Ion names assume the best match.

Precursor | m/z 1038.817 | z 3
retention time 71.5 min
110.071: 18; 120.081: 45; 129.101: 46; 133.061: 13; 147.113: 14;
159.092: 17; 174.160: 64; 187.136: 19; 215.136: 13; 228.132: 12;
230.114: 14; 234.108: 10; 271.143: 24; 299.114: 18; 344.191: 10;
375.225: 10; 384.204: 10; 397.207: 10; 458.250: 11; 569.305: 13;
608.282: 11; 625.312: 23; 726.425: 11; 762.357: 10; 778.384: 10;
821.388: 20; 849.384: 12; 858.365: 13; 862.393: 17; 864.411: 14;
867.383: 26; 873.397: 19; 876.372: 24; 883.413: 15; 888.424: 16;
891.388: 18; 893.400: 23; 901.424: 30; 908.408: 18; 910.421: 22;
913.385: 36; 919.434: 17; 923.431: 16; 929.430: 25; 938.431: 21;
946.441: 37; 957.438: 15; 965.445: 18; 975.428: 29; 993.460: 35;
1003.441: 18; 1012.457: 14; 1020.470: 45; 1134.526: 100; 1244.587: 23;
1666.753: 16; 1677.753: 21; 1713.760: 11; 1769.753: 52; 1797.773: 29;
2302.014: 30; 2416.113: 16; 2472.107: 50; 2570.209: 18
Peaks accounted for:
y11 1134.526
y22 2472.107
y1-H2O 129.101
imm(F) 120.081
y20 2302.014
b6-H2O 625.312
b3-H2O 299.114
imm(W) 159.092
y9 923.431
y1 147.113
y3 375.225
Suggested sequence: GW[Oxidation]GINVAVFEAFDEDWKPNTSGTSDVEK [35%]
Neutral mass: 3113.429 Da

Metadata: Digestion: trypsin.